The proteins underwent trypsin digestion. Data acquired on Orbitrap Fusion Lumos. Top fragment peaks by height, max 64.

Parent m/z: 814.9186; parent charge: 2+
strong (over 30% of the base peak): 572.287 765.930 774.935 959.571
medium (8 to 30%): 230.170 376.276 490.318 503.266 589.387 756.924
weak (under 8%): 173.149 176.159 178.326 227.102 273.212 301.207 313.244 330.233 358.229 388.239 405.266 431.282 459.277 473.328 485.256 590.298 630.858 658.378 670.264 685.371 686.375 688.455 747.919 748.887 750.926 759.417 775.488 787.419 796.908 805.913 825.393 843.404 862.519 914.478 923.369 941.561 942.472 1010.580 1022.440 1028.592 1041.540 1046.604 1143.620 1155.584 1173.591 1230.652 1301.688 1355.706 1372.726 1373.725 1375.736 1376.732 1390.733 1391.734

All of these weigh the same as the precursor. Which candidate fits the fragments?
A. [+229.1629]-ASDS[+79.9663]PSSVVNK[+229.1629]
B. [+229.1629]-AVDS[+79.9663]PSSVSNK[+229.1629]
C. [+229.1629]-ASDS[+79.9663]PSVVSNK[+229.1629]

Answer: A

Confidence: confident, 99%
Peak identities: {"230.170": "cleaved tag", "273.212": "a1", "301.207": "b1", "376.276": "y1", "388.239": "b2", "485.256": "b3-H2O", "490.318": "y2", "503.266": "b3", "572.287": "b4-H3PO4", "589.387": "y3", "670.264": "b4", "688.455": "y4", "765.930": "prec-H3PO4(2+)", "775.488": "y5", "805.913": "prec-H2O(2+)", "843.404": "b7-H3PO4", "862.519": "y6", "923.369": "b7-H2O", "941.561": "y7-H2O", "942.472": "b8-H3PO4", "959.571": "y7", "1022.440": "b8-H2O", "1028.592": "y8-H3PO4", "1041.540": "b9-H3PO4", "1143.620": "y9-H3PO4", "1155.584": "b10-H3PO4", "1230.652": "y10-H3PO4"}